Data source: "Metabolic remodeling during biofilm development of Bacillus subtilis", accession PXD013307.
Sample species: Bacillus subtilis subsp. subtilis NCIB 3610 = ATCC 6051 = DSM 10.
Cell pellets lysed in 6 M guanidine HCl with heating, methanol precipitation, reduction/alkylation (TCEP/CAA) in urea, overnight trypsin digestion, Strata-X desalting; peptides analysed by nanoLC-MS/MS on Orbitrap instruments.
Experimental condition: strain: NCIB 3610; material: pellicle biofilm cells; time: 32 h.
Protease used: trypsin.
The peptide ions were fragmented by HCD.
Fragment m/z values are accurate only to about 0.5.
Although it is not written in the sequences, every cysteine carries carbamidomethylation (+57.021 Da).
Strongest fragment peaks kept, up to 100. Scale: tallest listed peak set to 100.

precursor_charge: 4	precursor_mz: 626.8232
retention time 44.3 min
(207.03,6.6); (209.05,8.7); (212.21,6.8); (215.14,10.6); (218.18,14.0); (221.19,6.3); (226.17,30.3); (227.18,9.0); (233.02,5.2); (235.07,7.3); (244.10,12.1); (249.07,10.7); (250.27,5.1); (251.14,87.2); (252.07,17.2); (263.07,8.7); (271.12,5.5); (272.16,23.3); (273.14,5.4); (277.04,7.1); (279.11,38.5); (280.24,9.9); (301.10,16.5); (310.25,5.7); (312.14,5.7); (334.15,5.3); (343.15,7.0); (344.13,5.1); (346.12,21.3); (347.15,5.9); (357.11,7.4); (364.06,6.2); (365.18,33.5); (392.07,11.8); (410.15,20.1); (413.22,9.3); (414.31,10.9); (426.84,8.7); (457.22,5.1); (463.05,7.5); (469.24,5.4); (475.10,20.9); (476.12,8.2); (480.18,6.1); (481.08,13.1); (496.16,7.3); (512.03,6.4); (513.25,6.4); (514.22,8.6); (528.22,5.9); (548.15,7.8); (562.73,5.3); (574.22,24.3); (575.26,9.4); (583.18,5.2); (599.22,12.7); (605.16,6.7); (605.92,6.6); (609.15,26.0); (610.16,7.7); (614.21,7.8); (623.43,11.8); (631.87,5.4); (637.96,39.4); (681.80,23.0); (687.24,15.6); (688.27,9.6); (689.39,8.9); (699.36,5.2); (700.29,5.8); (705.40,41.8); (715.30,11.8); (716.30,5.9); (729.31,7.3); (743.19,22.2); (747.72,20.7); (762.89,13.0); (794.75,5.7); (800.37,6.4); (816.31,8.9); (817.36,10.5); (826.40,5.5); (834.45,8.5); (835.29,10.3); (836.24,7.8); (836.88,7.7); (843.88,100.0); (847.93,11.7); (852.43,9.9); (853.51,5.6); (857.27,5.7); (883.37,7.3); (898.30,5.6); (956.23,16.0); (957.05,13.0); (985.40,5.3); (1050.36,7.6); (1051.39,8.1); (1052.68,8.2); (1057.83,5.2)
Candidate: DYIAMPKPNMYQSLHTTVIGPK
Chance of being right: 0.99
Could also be: none
Calculated monoisotopic mass: 2503.2603 Da | Mass error: +1.3 ppm | Cleavages seen: 10 of 21 | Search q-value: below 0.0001 | From protein: GTP pyrophosphokinase (relA, O54408) | Residues: 298-319 | Order taken from the database: D1-Y2, A4-M5, P6-K7, P8-Q12, S13-L14, T16-V18, P21-K22
Labelled peaks: 226.17 (y2-H2O); 244.10 (y2); 251.14 (a2); 279.11 (b2); 301.10 (y3); 392.07 (b3); 410.15 (b7^2); 414.31 (y4); 426.84 (y8^2); 637.96 (y17^3); 705.40 (y19^3); 715.30 (y7); 716.30 (y7 iso1); 834.45 (y8-H2O or y15-H2O^2); 843.88 (y15^2); 852.43 (y8); 853.51 (y8 iso1); 956.23 (y17^2); 1052.68 (y10)